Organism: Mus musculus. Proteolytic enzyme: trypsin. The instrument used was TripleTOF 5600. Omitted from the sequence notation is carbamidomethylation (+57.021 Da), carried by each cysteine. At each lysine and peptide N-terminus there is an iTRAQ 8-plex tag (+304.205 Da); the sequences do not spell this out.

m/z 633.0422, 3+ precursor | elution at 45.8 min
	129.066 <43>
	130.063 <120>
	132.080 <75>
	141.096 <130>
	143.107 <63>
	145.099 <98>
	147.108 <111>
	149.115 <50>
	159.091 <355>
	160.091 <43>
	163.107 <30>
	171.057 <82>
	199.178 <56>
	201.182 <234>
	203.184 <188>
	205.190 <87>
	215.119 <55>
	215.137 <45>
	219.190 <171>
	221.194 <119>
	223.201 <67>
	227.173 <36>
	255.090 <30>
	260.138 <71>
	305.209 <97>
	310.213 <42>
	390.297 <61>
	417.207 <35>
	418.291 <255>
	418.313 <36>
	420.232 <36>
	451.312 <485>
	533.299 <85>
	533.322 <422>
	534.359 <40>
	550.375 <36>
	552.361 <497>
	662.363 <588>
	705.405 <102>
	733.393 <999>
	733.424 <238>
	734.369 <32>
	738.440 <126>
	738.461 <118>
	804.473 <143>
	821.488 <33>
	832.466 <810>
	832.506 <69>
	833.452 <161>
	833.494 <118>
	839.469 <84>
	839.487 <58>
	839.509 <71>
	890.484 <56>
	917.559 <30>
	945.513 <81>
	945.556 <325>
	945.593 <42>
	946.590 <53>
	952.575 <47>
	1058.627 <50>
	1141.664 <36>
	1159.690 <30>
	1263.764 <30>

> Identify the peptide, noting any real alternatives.
IDEAVLITWTK
P(correct): 0.99
Next best: none found

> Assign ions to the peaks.
159.091: immonium W, 199.178: int. LI-CO, 215.137: int. IT, 227.173: int. LI, 305.209: cleaved tag, 390.297: a1, 418.291: b1, 451.312: y1, 533.322: b2, 534.359: y2-H2O, 552.361: y2, 662.363: b3, 705.405: a4, 733.393: b4, 738.440: y3, 804.473: a5, 821.488: y4-H2O, 832.466: b5, 839.487: y4, 917.559: a6, 945.556: b6, 952.575: y5, 1058.627: b7, 1141.664: b8-H2O, 1159.690: b8

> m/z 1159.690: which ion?
The ion at m/z 1159.690 is b8, corresponding to the first 8 residues (IDEAVLIT), charge 1+.